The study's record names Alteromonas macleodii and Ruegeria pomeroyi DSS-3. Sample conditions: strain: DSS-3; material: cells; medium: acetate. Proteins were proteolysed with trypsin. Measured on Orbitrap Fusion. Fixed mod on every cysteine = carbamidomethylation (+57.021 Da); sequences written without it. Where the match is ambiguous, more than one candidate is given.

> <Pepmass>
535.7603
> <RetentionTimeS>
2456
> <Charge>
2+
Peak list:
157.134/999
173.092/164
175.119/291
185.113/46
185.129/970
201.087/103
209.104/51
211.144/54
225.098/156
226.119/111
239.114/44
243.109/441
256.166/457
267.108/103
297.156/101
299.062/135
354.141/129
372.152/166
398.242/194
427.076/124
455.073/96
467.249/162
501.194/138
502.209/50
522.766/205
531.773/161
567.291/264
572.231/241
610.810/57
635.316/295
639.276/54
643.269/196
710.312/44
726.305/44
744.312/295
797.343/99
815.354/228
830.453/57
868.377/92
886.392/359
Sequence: ALAATAAEEHS
Match probability: 99%
Mods: none
Formula: C44H71N13O18
Calculated mass: 1069.5040 Da
Precursor mass error: +1.9 ppm
Explained intensity: 68%
Cleavages seen: 8 of 10
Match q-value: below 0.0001
Protein: Voltage-gated chloride channel family protein (SPO1208, Q5LU50)
Peaks accounted for: 243.109 = y2; 372.152 = y3; 501.194 = y4; 572.231 = y5; 643.269 = y6; 744.312 = y7; 815.354 = y8; 886.392 = y9; 185.129 = b2; 256.166 = b3; 225.098 = y2-H2O; 354.141 = y3-H2O; 726.305 = y7-H2O; 797.343 = y8-H2O; 868.377 = y9-H2O; 157.134 = a2; 173.092 = AT internal; 201.087 = AE internal; 239.114 = EH-CO internal; 267.108 = EH internal